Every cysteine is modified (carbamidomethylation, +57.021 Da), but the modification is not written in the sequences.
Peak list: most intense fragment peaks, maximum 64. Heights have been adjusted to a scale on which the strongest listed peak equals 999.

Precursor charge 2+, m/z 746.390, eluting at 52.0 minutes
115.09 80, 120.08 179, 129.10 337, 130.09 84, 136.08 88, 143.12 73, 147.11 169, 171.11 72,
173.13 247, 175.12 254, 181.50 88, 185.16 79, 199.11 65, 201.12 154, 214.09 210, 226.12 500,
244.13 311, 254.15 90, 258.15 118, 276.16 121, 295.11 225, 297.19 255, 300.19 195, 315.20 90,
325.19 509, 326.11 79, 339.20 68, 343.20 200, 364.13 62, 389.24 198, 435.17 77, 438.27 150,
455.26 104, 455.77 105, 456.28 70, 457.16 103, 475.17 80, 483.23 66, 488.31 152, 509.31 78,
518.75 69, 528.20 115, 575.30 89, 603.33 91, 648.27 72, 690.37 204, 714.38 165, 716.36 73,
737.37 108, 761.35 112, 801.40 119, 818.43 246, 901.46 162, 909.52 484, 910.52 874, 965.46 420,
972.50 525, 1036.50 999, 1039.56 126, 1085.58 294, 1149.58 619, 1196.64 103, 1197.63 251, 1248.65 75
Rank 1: AATVLAM[Oxidation]QSDVLEK
Conf.: 99%
Modifications: oxidation on M7
Calculated monoisotopic mass: 1490.7650 Da
Bond coverage: 11 of 13
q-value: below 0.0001
From protein: Transmembrane protein (KIW84_071498, A0A9D4ZTS6)
Protein positions: 201-214
Taxon: Pisum sativum
Observed mass: 1490.765 Da
Peak labels: 115.09 is a2, 129.10 is y1-H2O, 130.09 is y1-NH3, 147.11 is y1, 173.13 is int. TV-CO, 201.12 is int. TV, 226.12 is b3-H2O, 244.13 is b3, 258.15 is y2-H2O, 276.16 is y2, 315.20 is a4, 325.19 is b4-H2O, 343.20 is b4, 389.24 is y3, 438.27 is b5-H2O, 456.28 is b5, 483.23 is y8^2, 488.31 is y4, 509.31 is b6-H2O, 518.75 is y9^2, 575.30 is y10^2, 603.33 is y5, 690.37 is y6, 801.40 is y7-NH3, 818.43 is y7, 901.46 is y8-CH4SO, 965.46 is y8, 972.50 is y9-CH4SO, 1036.50 is y9, 1085.58 is y10-CH4SO, 1149.58 is y10, 1248.65 is y11

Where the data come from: This one is from Lathyrus oleraceus. The enzyme used for digestion was trypsin. The data come from Orbitrap Eclipse.